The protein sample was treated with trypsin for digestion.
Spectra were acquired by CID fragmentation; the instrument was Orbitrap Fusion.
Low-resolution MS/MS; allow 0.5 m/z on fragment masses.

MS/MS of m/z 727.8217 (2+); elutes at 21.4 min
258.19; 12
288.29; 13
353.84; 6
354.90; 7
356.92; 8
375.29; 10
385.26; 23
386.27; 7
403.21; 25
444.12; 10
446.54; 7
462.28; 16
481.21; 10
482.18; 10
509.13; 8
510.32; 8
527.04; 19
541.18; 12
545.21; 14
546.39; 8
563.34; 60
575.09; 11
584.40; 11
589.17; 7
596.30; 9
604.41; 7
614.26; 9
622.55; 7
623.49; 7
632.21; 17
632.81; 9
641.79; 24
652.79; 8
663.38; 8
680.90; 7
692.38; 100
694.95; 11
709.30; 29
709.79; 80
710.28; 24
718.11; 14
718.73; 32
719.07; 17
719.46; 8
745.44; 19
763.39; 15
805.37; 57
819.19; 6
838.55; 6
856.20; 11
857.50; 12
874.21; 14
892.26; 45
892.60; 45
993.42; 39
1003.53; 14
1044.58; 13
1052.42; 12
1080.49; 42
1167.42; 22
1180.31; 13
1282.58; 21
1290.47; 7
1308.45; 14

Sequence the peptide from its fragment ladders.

The 2+ precursor at m/z 727.8217 corresponds to a neutral mass of 1453.629 Da.

For the y series, read from the C-terminus and start from water plus a proton (19.018):
y 403.21: +384.19 = a gap (residues unknown)
y 692.38: +289.17 = tentatively C(+57.02) + E, order unknown
y 805.37: +112.99 = L/I
y 892.60: +87.23 = S
y 993.42: +100.82 = T
y 1080.49: +87.07 = S
y 1167.42: +86.93 = S
y 1282.58: +115.16 = D
Remainder from the last y ion to MH+: 172.06 = tentatively A + T, or D + G, order unknown

We read the b series from the N-terminus, starting from a proton (1.007):
b 288.29: +287.28 = tentatively M + R, or T + W, order unknown
b 375.29: +87.00 = S
b 462.28: +86.99 = S
b 763.39: +301.11 = tentatively D + W, order unknown
b 1052.42: +289.03 = tentatively C(+57.02) + E, order unknown
b 1180.31: +127.89 = K/Q
b 1308.45: +128.14 = K/Q
Subtract the last b ion from the whole peptide (MH+, less water): 128.18 = K/Q

These steps get as far as [172.06 Da]DSSTSL[289.03 Da](K/Q)(K/Q)(K/Q), leaving the gaps open. L stands for leucine or isoleucine, which have the same mass.

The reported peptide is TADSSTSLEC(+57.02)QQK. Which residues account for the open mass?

TA accounts for the 172.06 gap (calc. 172.085).
EC(+57.02) accounts for the 289.03 gap (calc. 289.073).
Its calculated mass is 1453.635 Da, and the precursor gives 1453.629.

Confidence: 99%
Ions assigned:
* 258.19 = y2-NH3
* 288.29 = b3
* 375.29 = b4
* 385.26 = y3-H2O
* 403.21 = y3
* 444.12 = b5-H2O
* 462.28 = b5
* 545.21 = b6-H2O or y4-H2O
* 563.34 = y4 or b6
* 584.40 = y10^2+
* 632.21 = b7-H2O
* 641.79 = y11^2+
* 692.38 = y5
* 718.73 = precursor-H2O^2+
* 745.44 = b8-H2O
* 763.39 = b8
* 805.37 = y6
* 892.60 = y7
* 993.42 = y8
* 1052.42 = b10
* 1080.49 = y9
* 1167.42 = y10
* 1180.31 = b11
* 1282.58 = y11
* 1290.47 = b12-H2O
* 1308.45 = b12